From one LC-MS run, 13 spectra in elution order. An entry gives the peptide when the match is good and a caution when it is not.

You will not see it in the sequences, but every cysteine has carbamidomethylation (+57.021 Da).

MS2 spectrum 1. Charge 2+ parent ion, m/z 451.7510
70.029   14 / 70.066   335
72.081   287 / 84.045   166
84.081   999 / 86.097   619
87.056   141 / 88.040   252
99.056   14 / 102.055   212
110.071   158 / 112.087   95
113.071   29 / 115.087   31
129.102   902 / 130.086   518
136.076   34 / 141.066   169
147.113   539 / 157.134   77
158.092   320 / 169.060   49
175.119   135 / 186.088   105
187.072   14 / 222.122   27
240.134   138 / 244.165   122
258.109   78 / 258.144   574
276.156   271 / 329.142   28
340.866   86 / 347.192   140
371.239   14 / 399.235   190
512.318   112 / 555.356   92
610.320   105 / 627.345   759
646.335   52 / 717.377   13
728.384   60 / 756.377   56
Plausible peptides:
- RIELDEK | 0.65
Fragment ions:
70.029   14 [?] / 70.066   335 [?]
72.081   287 [?] / 84.045   166 [immonium E-H2O]
84.081   999 [immonium K-NH3] / 86.097   619 [immonium L/I]
87.056   141 [?] / 88.040   252 [immonium D]
99.056   14 [?] / 102.055   212 [immonium E]
110.071   158 [?] / 112.087   95 [immonium R-NH3]
113.071   29 [?] / 115.087   31 [?]
129.102   902 [y1-H2O] / 130.086   518 [y1-NH3]
136.076   34 [?] / 141.066   169 [?]
147.113   539 [y1] / 157.134   77 [?]
158.092   320 [?] / 169.060   49 [?]
175.119   135 [?] / 186.088   105 [?]
187.072   14 [?] / 222.122   27 [?]
240.134   138 [?] / 244.165   122 [?]
258.109   78 [?] / 258.144   574 [y2-H2O]
276.156   271 [y2] / 329.142   28 [?]
340.866   86 [?] / 347.192   140 [?]
371.239   14 [a3] / 399.235   190 [b3]
512.318   112 [b4] / 555.356   92 [?]
610.320   105 [b5-NH3] / 627.345   759 [b5]
646.335   52 [?] / 717.377   13 [?]
728.384   60 [y6-H2O] / 756.377   56 [?]

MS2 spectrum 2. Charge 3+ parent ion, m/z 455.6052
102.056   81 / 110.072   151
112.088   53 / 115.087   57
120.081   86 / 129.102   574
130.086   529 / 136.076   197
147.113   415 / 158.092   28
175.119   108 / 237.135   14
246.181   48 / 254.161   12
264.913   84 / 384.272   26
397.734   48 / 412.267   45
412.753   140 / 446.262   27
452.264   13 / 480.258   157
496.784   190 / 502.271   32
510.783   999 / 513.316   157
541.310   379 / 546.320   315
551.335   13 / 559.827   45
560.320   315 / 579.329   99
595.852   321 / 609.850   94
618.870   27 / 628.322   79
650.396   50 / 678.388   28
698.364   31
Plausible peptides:
- RVGVEPRPEVVK | 0.99
Precursor error: +0.1 ppm
Fragment ions:
102.056   81 [immonium E] / 110.072   151 [?]
112.088   53 [immonium R-NH3] / 115.087   57 [?]
120.081   86 [b2-NH3++] / 129.102   574 [y1-H2O]
130.086   529 [y1-NH3] / 136.076   197 [?]
147.113   415 [y1] / 158.092   28 [?]
175.119   108 [?] / 237.135   14 [?]
246.181   48 [y2] / 254.161   12 [int PR]
264.913   84 [?] / 384.272   26 [a4]
397.734   48 [b7++] / 412.267   45 [b4]
412.753   140 [y7++] / 446.262   27 [b8++]
452.264   13 [?] / 480.258   157 [int EPRP]
496.784   190 [?] / 502.271   32 [b9-NH3++]
510.783   999 [b9++] / 513.316   157 [a5]
541.310   379 [b5] / 546.320   315 [?]
551.335   13 [?] / 559.827   45 [?]
560.320   315 [b10++] / 579.329   99 [int PRPEV]
595.852   321 [y11-H2O++] / 609.850   94 [b11++]
618.870   27 [?] / 628.322   79 [?]
650.396   50 [?] / 678.388   28 [int PRPEVV]
698.364   31 [?]

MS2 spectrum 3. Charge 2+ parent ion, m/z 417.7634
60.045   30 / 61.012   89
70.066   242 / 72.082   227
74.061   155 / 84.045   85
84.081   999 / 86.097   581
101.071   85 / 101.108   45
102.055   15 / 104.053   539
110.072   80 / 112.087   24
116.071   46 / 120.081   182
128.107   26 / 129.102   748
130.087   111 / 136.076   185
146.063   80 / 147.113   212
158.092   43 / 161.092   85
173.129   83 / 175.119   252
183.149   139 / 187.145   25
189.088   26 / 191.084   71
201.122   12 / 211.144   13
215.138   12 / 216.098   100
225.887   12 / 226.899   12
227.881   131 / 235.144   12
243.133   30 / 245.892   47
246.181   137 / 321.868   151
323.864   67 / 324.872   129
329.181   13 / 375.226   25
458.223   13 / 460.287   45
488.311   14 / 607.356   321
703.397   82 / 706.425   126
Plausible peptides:
- KVFATLR | 0.95
Precursor error: -0.1 ppm
Fragment ions:
60.045   30 [?] / 61.012   89 [?]
70.066   242 [?] / 72.082   227 [immonium V]
74.061   155 [immonium T] / 84.045   85 [?]
84.081   999 [immonium K-NH3] / 86.097   581 [immonium L/I]
101.071   85 [?] / 101.108   45 [a1]
102.055   15 [?] / 104.053   539 [?]
110.072   80 [?] / 112.087   24 [immonium R-NH3]
116.071   46 [?] / 120.081   182 [immonium F]
128.107   26 [?] / 129.102   748 [?]
130.087   111 [?] / 136.076   185 [?]
146.063   80 [?] / 147.113   212 [?]
158.092   43 [y1-NH3] / 161.092   85 [?]
173.129   83 [?] / 175.119   252 [y1]
183.149   139 [?] / 187.145   25 [?]
189.088   26 [?] / 191.084   71 [?]
201.122   12 [?] / 211.144   13 [b2-NH3]
215.138   12 [?] / 216.098   100 [?]
225.887   12 [?] / 226.899   12 [?]
227.881   131 [?] / 235.144   12 [?]
243.133   30 [?] / 245.892   47 [?]
246.181   137 [?] / 321.868   151 [?]
323.864   67 [?] / 324.872   129 [?]
329.181   13 [?] / 375.226   25 [?]
458.223   13 [?] / 460.287   45 [y4]
488.311   14 [?] / 607.356   321 [y5]
703.397   82 [?] / 706.425   126 [y6]

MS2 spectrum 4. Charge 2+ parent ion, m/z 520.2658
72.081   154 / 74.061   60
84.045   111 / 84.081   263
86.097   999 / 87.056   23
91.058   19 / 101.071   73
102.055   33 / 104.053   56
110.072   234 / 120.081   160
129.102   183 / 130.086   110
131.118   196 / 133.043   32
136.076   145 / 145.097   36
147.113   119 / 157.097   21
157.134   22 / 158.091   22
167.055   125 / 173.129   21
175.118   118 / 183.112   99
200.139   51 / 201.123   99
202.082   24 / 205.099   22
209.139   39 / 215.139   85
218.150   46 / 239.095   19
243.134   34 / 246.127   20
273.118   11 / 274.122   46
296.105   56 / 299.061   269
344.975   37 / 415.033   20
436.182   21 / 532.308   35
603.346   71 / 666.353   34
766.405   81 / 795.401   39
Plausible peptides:
- ICYASNIAK | 0.99
Precursor error: +0.2 ppm
Fragment ions:
72.081   154 [?] / 74.061   60 [?]
84.045   111 [?] / 84.081   263 [immonium K-NH3]
86.097   999 [immonium L/I] / 87.056   23 [immonium N]
91.058   19 [?] / 101.071   73 [?]
102.055   33 [?] / 104.053   56 [?]
110.072   234 [?] / 120.081   160 [?]
129.102   183 [y1-H2O] / 130.086   110 [y1-NH3]
131.118   196 [?] / 133.043   32 [immonium C(cam)]
136.076   145 [immonium Y] / 145.097   36 [?]
147.113   119 [y1] / 157.097   21 [?]
157.134   22 [?] / 158.091   22 [?]
167.055   125 [?] / 173.129   21 [?]
175.118   118 [?] / 183.112   99 [?]
200.139   51 [y2-H2O] / 201.123   99 [y2-NH3]
202.082   24 [?] / 205.099   22 [?]
209.139   39 [?] / 215.139   85 [?]
218.150   46 [y2] / 239.095   19 [?]
243.134   34 [?] / 246.127   20 [a2]
273.118   11 [int ASN] / 274.122   46 [b2]
296.105   56 [?] / 299.061   269 [?]
344.975   37 [?] / 415.033   20 [?]
436.182   21 [int YASN] / 532.308   35 [y5]
603.346   71 [y6] / 666.353   34 [?]
766.405   81 [y7] / 795.401   39 [?]

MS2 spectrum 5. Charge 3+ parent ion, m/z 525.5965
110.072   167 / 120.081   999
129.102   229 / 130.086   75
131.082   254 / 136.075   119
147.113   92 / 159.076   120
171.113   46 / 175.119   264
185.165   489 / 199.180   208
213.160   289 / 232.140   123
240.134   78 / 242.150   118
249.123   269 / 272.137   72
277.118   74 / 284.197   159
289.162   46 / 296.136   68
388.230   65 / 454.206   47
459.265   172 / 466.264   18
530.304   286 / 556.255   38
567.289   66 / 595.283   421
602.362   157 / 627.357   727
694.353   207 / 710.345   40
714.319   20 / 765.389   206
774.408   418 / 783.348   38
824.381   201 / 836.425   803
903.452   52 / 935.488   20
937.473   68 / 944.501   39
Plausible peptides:
- SAASHIM[+15.9949]SFPAAVNR | 0.99
Precursor error: +0.4 ppm
Fragment ions:
110.072   167 [immonium H] / 120.081   999 [immonium F]
129.102   229 [?] / 130.086   75 [?]
131.082   254 [a2] / 136.075   119 [?]
147.113   92 [?] / 159.076   120 [b2]
171.113   46 [?] / 175.119   264 [y1]
185.165   489 [?] / 199.180   208 [?]
213.160   289 [?] / 232.140   123 [?]
240.134   78 [int PAA] / 242.150   118 [int AAV]
249.123   269 [?] / 272.137   72 [y2-NH3]
277.118   74 [?] / 284.197   159 [?]
289.162   46 [y2] / 296.136   68 [int ASH]
388.230   65 [y3] / 454.206   47 [b5]
459.265   172 [y4] / 466.264   18 [?]
530.304   286 [y5] / 556.255   38 [?]
567.289   66 [b6] / 595.283   421 [?]
602.362   157 [?] / 627.357   727 [y6]
694.353   207 [?] / 710.345   40 [?]
714.319   20 [b7] / 765.389   206 [?]
774.408   418 [?] / 783.348   38 [b8-H2O]
824.381   201 [?] / 836.425   803 [?]
903.452   52 [?] / 935.488   20 [?]
937.473   68 [?] / 944.501   39 [y9-CH4SO]

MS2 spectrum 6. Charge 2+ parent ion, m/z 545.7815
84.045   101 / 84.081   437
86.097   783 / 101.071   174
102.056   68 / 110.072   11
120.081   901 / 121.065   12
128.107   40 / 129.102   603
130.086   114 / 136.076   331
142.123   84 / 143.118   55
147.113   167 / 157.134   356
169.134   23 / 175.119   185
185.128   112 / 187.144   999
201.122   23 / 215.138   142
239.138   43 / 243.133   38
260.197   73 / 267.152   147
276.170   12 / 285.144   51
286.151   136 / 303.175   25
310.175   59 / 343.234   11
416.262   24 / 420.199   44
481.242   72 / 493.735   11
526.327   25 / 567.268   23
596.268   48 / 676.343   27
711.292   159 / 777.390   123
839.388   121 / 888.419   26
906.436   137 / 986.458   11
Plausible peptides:
- ALETEMLQR | 0.99
Precursor error: -0.4 ppm
Fragment ions:
84.045   101 [immonium E-H2O] / 84.081   437 [?]
86.097   783 [immonium L/I] / 101.071   174 [immonium Q]
102.056   68 [immonium E] / 110.072   11 [?]
120.081   901 [?] / 121.065   12 [?]
128.107   40 [?] / 129.102   603 [?]
130.086   114 [?] / 136.076   331 [?]
142.123   84 [?] / 143.118   55 [?]
147.113   167 [?] / 157.134   356 [a2]
169.134   23 [?] / 175.119   185 [y1]
185.128   112 [b2] / 187.144   999 [?]
201.122   23 [?] / 215.138   142 [?]
239.138   43 [?] / 243.133   38 [?]
260.197   73 [?] / 267.152   147 [?]
276.170   12 [?] / 285.144   51 [?]
286.151   136 [y2-NH3] / 303.175   25 [y2]
310.175   59 [?] / 343.234   11 [?]
416.262   24 [y3] / 420.199   44 [?]
481.242   72 [?] / 493.735   11 [?]
526.327   25 [?] / 567.268   23 [?]
596.268   48 [?] / 676.343   27 [y5]
711.292   159 [?] / 777.390   123 [y6]
839.388   121 [?] / 888.419   26 [y7-H2O]
906.436   137 [y7] / 986.458   11 [?]

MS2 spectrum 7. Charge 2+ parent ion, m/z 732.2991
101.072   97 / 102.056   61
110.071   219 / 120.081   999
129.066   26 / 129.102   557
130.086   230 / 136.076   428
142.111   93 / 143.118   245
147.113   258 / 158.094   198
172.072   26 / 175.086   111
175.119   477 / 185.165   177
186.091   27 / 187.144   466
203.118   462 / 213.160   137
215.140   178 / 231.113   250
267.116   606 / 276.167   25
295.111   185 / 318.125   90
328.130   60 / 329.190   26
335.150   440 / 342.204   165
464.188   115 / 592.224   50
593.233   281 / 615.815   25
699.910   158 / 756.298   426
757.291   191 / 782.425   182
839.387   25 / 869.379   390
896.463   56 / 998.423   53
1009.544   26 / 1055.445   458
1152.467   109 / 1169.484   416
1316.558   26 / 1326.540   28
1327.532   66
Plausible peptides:
- M[+15.9949]FNGELYEECR | 0.99
Precursor error: -1.4 ppm
Protein match: Delta(24)-sterol reductase (DIM, Q39085)
Location: 509-519
Fragment ions:
101.072   97 [?] / 102.056   61 [immonium E]
110.071   219 [?] / 120.081   999 [immonium F]
129.066   26 [?] / 129.102   557 [?]
130.086   230 [?] / 136.076   428 [immonium Y]
142.111   93 [?] / 143.118   245 [?]
147.113   258 [?] / 158.094   198 [y1-NH3]
172.072   26 [int NG] / 175.086   111 [?]
175.119   477 [y1] / 185.165   177 [?]
186.091   27 [?] / 187.144   466 [?]
203.118   462 [?] / 213.160   137 [?]
215.140   178 [?] / 231.113   250 [b2-CH4SO]
267.116   606 [a2] / 276.167   25 [?]
295.111   185 [b2] / 318.125   90 [y2-NH3]
328.130   60 [?] / 329.190   26 [?]
335.150   440 [y2] / 342.204   165 [?]
464.188   115 [y3] / 592.224   50 [?]
593.233   281 [y4] / 615.815   25 [?]
699.910   158 [?] / 756.298   426 [y5]
757.291   191 [?] / 782.425   182 [?]
839.387   25 [?] / 869.379   390 [y6]
896.463   56 [?] / 998.423   53 [y7]
1009.544   26 [?] / 1055.445   458 [y8]
1152.467   109 [y9-NH3] / 1169.484   416 [y9]
1316.558   26 [y10] / 1326.540   28 [?]
1327.532   66 [?]

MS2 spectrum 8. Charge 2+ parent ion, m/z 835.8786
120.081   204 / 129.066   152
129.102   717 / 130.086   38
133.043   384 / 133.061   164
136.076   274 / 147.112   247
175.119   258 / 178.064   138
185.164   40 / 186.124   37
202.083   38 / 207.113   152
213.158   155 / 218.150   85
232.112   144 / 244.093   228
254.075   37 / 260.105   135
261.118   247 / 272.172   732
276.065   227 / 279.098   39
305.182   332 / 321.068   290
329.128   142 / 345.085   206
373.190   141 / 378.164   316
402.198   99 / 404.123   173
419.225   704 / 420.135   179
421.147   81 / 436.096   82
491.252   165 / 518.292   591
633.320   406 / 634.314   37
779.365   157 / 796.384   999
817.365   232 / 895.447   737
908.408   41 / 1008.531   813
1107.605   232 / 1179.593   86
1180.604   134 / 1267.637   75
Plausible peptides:
- GADCCVLVYDVNSAK | 0.99
Precursor error: -0.8 ppm
Fragment ions:
120.081   204 [?] / 129.066   152 [b2]
129.102   717 [y1-H2O] / 130.086   38 [y1-NH3]
133.043   384 [immonium C(cam)] / 133.061   164 [?]
136.076   274 [immonium Y] / 147.112   247 [y1]
175.119   258 [?] / 178.064   138 [?]
185.164   40 [int VL-CO] / 186.124   37 [?]
202.083   38 [int NS] / 207.113   152 [?]
213.158   155 [int VL] / 218.150   85 [y2]
232.112   144 [int CV-CO] / 244.093   228 [b3]
254.075   37 [?] / 260.105   135 [int CV]
261.118   247 [?] / 272.172   732 [?]
276.065   227 [int DC] / 279.098   39 [int YD]
305.182   332 [y3] / 321.068   290 [int CC]
329.128   142 [?] / 345.085   206 [?]
373.190   141 [int CVL] / 378.164   316 [int VYD]
402.198   99 [y4-NH3] / 404.123   173 [b4]
419.225   704 [y4] / 420.135   179 [int CCV]
421.147   81 [?] / 436.096   82 [int DCC]
491.252   165 [int LVYD] / 518.292   591 [y5]
633.320   406 [y6] / 634.314   37 [y11++]
779.365   157 [y7-NH3] / 796.384   999 [y7]
817.365   232 [?] / 895.447   737 [y8]
908.408   41 [?] / 1008.531   813 [y9]
1107.605   232 [y10] / 1179.593   86 [?]
1180.604   134 [?] / 1267.637   75 [y11]

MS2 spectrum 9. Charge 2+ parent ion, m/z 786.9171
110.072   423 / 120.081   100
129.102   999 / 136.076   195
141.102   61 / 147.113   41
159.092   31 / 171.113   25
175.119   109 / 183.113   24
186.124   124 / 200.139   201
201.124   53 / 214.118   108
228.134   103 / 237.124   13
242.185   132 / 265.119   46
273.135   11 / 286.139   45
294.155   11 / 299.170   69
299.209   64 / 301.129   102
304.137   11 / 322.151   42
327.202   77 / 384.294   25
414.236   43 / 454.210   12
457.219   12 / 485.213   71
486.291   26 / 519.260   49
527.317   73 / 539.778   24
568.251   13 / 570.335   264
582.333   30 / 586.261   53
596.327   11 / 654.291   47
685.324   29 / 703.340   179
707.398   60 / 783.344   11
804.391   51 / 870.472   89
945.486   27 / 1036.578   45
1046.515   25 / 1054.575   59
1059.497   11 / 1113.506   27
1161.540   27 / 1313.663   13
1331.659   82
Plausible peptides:
- LKGLDIETPSHYTV | 0.99
Precursor error: +0.1 ppm
Fragment ions:
110.072   423 [immonium H] / 120.081   100 [?]
129.102   999 [?] / 136.076   195 [immonium Y]
141.102   61 [?] / 147.113   41 [?]
159.092   31 [?] / 171.113   25 [?]
175.119   109 [?] / 183.113   24 [?]
186.124   124 [?] / 200.139   201 [?]
201.124   53 [y2-H2O] / 214.118   108 [?]
228.134   103 [?] / 237.124   13 [?]
242.185   132 [b2] / 265.119   46 [?]
273.135   11 [?] / 286.139   45 [int GLD]
294.155   11 [?] / 299.170   69 [?]
299.209   64 [b3] / 301.129   102 [?]
304.137   11 [?] / 322.151   42 [int PSH]
327.202   77 [?] / 384.294   25 [?]
414.236   43 [int KGLD] / 454.210   12 [?]
457.219   12 [?] / 485.213   71 [int PSHY]
486.291   26 [?] / 519.260   49 [y4]
527.317   73 [b5] / 539.778   24 [?]
568.251   13 [?] / 570.335   264 [?]
582.333   30 [?] / 586.261   53 [int PSHYT]
596.327   11 [b11++] / 654.291   47 [?]
685.324   29 [y6-H2O] / 703.340   179 [y6]
707.398   60 [?] / 783.344   11 [?]
804.391   51 [y7] / 870.472   89 [?]
945.486   27 [?] / 1036.578   45 [b10-H2O]
1046.515   25 [y9] / 1054.575   59 [b10]
1059.497   11 [?] / 1113.506   27 [?]
1161.540   27 [y10] / 1313.663   13 [?]
1331.659   82 [y12]

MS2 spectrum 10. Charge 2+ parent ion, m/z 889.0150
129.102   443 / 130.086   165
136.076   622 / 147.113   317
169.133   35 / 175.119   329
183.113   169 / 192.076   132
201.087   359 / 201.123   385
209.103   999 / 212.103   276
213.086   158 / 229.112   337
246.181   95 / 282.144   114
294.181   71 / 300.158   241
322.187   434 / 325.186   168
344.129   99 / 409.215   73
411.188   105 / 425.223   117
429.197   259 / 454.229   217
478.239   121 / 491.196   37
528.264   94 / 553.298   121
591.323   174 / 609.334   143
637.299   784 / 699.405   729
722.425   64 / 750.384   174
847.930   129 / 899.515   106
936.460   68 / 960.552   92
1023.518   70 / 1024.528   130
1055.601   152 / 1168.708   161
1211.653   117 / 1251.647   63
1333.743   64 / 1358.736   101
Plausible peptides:
- AHLSSILGVSLPNLEVK | 0.99
Precursor error: +0.5 ppm
Protein match: (thale cress) hypothetical protein (At1g04340, A0A178WB80)
Location: 47-63
Fragment ions:
129.102   443 [y1-H2O] / 130.086   165 [y1-NH3]
136.076   622 [?] / 147.113   317 [y1]
169.133   35 [?] / 175.119   329 [?]
183.113   169 [?] / 192.076   132 [?]
201.087   359 [?] / 201.123   385 [?]
209.103   999 [b2] / 212.103   276 [?]
213.086   158 [?] / 229.112   337 [?]
246.181   95 [y2] / 282.144   114 [?]
294.181   71 [?] / 300.158   241 [?]
322.187   434 [b3] / 325.186   168 [int LPN]
344.129   99 [?] / 409.215   73 [b4]
411.188   105 [?] / 425.223   117 [?]
429.197   259 [?] / 454.229   217 [int PNLE]
478.239   121 [b5-H2O] / 491.196   37 [?]
528.264   94 [?] / 553.298   121 [int PNLEV]
591.323   174 [b6-H2O] / 609.334   143 [b6]
637.299   784 [?] / 699.405   729 [y6]
722.425   64 [b7] / 750.384   174 [?]
847.930   129 [?] / 899.515   106 [y8]
936.460   68 [?] / 960.552   92 [?]
1023.518   70 [?] / 1024.528   130 [?]
1055.601   152 [y10] / 1168.708   161 [y11]
1211.653   117 [?] / 1251.647   63 [?]
1333.743   64 [?] / 1358.736   101 [?]
Further peaks fit a co-eluting peptide: EVAEVVQSSVLPDMFK (2+), giving y2 294.181, b3 300.158, y3 425.223, b4 429.197, b5 528.264, y5 637.299, y6 750.384, y9 1023.518

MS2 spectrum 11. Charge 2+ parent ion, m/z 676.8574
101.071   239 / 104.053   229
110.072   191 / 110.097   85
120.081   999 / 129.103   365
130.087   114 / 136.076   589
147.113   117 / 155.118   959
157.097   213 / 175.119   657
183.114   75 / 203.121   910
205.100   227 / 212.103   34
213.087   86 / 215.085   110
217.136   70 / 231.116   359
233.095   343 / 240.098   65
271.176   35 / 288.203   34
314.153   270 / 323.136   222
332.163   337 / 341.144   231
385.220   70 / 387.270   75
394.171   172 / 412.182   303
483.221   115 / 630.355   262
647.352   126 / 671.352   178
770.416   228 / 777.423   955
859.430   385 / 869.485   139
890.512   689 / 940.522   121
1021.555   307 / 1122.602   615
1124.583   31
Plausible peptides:
- VMTMIFNEVLR | 0.99
Precursor error: +0.8 ppm
Fragment ions:
101.071   239 [?] / 104.053   229 [immonium M]
110.072   191 [?] / 110.097   85 [?]
120.081   999 [immonium F] / 129.103   365 [?]
130.087   114 [?] / 136.076   589 [?]
147.113   117 [?] / 155.118   959 [?]
157.097   213 [?] / 175.119   657 [y1]
183.114   75 [?] / 203.121   910 [a2]
205.100   227 [int MT-CO] / 212.103   34 [?]
213.087   86 [?] / 215.085   110 [int MT-H2O]
217.136   70 [?] / 231.116   359 [b2]
233.095   343 [int MT] / 240.098   65 [?]
271.176   35 [y2-NH3] / 288.203   34 [y2]
314.153   270 [b3-H2O] / 323.136   222 [?]
332.163   337 [b3] / 341.144   231 [?]
385.220   70 [?] / 387.270   75 [y3]
394.171   172 [?] / 412.182   303 [?]
483.221   115 [?] / 630.355   262 [y5]
647.352   126 [?] / 671.352   178 [?]
770.416   228 [?] / 777.423   955 [y6]
859.430   385 [?] / 869.485   139 [?]
890.512   689 [y7] / 940.522   121 [?]
1021.555   307 [y8] / 1122.602   615 [y9]
1124.583   31 [?]

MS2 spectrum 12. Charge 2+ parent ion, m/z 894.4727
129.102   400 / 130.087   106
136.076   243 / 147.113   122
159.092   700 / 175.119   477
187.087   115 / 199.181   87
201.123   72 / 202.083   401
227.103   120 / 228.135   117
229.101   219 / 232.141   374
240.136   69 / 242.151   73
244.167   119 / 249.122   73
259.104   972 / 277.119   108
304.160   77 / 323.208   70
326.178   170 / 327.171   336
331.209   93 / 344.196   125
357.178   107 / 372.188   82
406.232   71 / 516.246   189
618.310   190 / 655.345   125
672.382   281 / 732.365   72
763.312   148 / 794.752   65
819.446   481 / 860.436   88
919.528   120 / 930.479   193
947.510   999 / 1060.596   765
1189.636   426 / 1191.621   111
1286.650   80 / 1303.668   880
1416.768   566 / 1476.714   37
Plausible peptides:
- SNGLLNEIQFNNLVGR | 0.99
Precursor error: -1.0 ppm
Fragment ions:
129.102   400 [?] / 130.087   106 [?]
136.076   243 [?] / 147.113   122 [?]
159.092   700 [?] / 175.119   477 [y1]
187.087   115 [?] / 199.181   87 [?]
201.123   72 [?] / 202.083   401 [b2]
227.103   120 [?] / 228.135   117 [int LN]
229.101   219 [?] / 232.141   374 [y2]
240.136   69 [?] / 242.151   73 [int IQ]
244.167   119 [?] / 249.122   73 [?]
259.104   972 [b3] / 277.119   108 [?]
304.160   77 [?] / 323.208   70 [?]
326.178   170 [?] / 327.171   336 [?]
331.209   93 [y3] / 344.196   125 [a4]
357.178   107 [int LNE] / 372.188   82 [b4]
406.232   71 [?] / 516.246   189 [?]
618.310   190 [?] / 655.345   125 [y6-NH3]
672.382   281 [y6] / 732.365   72 [?]
763.312   148 [?] / 794.752   65 [?]
819.446   481 [y7] / 860.436   88 [?]
919.528   120 [?] / 930.479   193 [y8-NH3]
947.510   999 [y8] / 1060.596   765 [y9]
1189.636   426 [y10] / 1191.621   111 [?]
1286.650   80 [y11-NH3] / 1303.668   880 [y11]
1416.768   566 [y12] / 1476.714   37 [?]

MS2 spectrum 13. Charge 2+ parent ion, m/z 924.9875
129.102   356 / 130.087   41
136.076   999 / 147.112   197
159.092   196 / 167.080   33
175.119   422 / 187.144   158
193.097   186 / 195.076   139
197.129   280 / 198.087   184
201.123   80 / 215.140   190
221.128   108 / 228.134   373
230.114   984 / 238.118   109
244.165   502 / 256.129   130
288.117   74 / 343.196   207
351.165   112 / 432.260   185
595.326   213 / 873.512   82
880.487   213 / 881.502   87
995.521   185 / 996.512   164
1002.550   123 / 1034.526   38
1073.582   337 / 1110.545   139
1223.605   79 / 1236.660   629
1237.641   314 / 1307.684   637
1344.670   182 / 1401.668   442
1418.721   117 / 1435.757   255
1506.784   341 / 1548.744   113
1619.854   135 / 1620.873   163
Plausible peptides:
- TQLAQAYAEELIETLR | 0.99
Precursor error: -1.3 ppm
Protein match: Mitochondrial import inner membrane translocase subunit TIM13 (TIM13, Q9XH48)
Location: 27-42
Fragment ions:
129.102   356 [?] / 130.087   41 [?]
136.076   999 [immonium Y] / 147.112   197 [?]
159.092   196 [?] / 167.080   33 [?]
175.119   422 [y1] / 187.144   158 [int TL-CO]
193.097   186 [?] / 195.076   139 [?]
197.129   280 [int TL-H2O] / 198.087   184 [?]
201.123   80 [?] / 215.140   190 [int TL]
221.128   108 [?] / 228.134   373 [?]
230.114   984 [b2] / 238.118   109 [?]
244.165   502 [?] / 256.129   130 [?]
288.117   74 [?] / 343.196   207 [b3]
351.165   112 [?] / 432.260   185 [?]
595.326   213 [b6-H2O] / 873.512   82 [y7]
880.487   213 [?] / 881.502   87 [?]
995.521   185 [?] / 996.512   164 [?]
1002.550   123 [y8] / 1034.526   38 [?]
1073.582   337 [y9] / 1110.545   139 [?]
1223.605   79 [?] / 1236.660   629 [y10]
1237.641   314 [?] / 1307.684   637 [y11]
1344.670   182 [?] / 1401.668   442 [?]
1418.721   117 [y12-NH3] / 1435.757   255 [y12]
1506.784   341 [y13] / 1548.744   113 [?]
1619.854   135 [y14] / 1620.873   163 [?]

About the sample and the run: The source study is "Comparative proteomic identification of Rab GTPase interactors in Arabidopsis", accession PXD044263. The material is from Arabidopsis thaliana. Experimental condition: strain: Col-0; material: roots; treatment: naphthyl acetic acid; dose: 5 µM; time: 3 days after treatment (17 days growth); medium: 0.3x Murashige and Skoog, 1% sucrose, liquid; extract: anti-GFP co-immunoprecipitation of crosslinked microsomes. The sample was digested using trypsin. Data were collected on Q Exactive.